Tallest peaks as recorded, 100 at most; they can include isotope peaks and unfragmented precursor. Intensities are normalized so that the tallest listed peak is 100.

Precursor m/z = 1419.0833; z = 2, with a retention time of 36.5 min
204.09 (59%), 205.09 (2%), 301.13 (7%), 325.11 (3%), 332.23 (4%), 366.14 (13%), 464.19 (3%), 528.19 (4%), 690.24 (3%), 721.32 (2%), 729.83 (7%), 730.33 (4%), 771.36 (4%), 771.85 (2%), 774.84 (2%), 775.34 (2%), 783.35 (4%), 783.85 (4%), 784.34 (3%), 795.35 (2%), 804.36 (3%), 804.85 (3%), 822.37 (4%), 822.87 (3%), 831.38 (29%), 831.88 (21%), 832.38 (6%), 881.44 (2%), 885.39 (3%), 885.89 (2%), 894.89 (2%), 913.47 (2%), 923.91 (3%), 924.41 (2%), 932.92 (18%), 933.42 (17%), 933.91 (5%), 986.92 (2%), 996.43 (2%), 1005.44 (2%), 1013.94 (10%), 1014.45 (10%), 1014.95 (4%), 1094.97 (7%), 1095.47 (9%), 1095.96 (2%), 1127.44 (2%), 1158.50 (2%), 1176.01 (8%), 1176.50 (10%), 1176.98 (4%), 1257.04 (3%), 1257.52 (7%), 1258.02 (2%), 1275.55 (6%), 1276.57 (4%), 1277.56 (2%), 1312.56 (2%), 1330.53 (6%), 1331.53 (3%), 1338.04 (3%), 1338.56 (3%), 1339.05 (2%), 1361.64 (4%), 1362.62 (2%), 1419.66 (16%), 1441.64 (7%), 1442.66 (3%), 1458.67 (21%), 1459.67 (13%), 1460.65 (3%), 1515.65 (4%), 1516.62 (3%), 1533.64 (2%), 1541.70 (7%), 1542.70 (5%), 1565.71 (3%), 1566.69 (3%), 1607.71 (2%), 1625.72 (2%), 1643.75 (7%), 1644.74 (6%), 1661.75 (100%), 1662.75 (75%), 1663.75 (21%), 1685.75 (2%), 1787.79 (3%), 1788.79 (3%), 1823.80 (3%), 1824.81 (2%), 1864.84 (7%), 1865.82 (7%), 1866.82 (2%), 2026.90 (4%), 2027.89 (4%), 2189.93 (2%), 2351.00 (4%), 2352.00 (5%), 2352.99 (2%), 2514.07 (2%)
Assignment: YHYN[+1378.4757]GTFEDGKK
Match probability: 0.90
Mods: an N-glycan of composition HexNAc2Hex6 on N4 | Error: +6.6 ppm | Matched intensity: 66% | Bonds covered: 5 of 11 | Taxon: Homo sapiens | Residues the ladder does not order: Y1-H2, G5-D9, G10-K11
Marked peaks:
204.09,oxonium HexNAc
205.09,oxonium HexNAc 13C
301.13,b(2)
332.23,y(3)
366.14,oxonium HexHexNAc
464.19,b(3)
528.19,oxonium Hex2HexNAc
729.83,Y0++
730.33,Y0++ 13C
831.38,Y1++
831.88,Y1++ 13C
832.38,Y1++ 13C2
881.44,y(8)
932.92,Y2++
933.42,Y2++ 13C
933.91,Y2++ 13C2
1013.94,Y3++
1014.45,Y3++ 13C
1014.95,Y3++ 13C2
1094.97,Y4++
1095.47,Y4++ 13C
1095.96,Y4++ 13C2
1127.44,b(9)
1312.56,b(11)
1458.67,Y0
1459.67,Y0 13C
1661.75,Y1
1662.75,Y1 13C
1663.75,Y1 13C2
2351.00,Y5
2352.00,Y5 13C
2352.99,Y5 13C2

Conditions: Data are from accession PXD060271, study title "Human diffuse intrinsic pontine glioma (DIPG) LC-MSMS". The biological source of the sample is Homo sapiens. Sample conditions: material: cells; extract: anti-Flag immunoprecipitation. For digestion, trypsin was used. Data were collected with HCD fragmentation on Q Exactive HF.